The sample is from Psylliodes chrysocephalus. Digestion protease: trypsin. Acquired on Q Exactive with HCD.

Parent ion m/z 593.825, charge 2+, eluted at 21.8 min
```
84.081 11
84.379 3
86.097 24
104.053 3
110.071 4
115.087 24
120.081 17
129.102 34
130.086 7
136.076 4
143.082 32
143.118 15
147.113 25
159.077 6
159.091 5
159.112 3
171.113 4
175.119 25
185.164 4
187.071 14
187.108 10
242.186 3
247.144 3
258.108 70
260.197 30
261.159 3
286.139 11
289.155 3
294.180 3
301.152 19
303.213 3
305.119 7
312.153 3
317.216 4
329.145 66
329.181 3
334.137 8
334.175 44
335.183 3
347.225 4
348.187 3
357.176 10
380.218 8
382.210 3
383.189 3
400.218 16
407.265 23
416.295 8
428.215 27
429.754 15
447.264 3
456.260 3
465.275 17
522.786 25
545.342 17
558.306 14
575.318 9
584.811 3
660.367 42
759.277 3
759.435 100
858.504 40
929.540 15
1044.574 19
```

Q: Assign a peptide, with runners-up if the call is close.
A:
- AADAVVDEIKR, firm

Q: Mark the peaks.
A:
* 84.081 = Imm-K-NH3
* 86.097 = Imm-L/I
* 115.087 = a2
* 143.082 = b2
* 143.118 = internal-AV-CO
* 159.077 = internal-AD-CO
* 171.113 = internal-AV
* 175.119 = y1
* 187.071 = internal-AD
* 242.186 = internal-IK
* 258.108 = b3
* 286.139 = internal-DAV
* 301.152 = a4
* 303.213 = y2
* 329.145 = b4
* 357.176 = internal-ADAV
* 380.218 = y6++
* 400.218 = a5
* 416.295 = y3
* 428.215 = b5
* 429.754 = y7++
* 465.275 = y8++
* 522.786 = y9++
* 545.342 = y4
* 558.306 = y10++
* 660.367 = y5
* 759.435 = y6
* 858.504 = y7
* 929.540 = y8
* 1044.574 = y9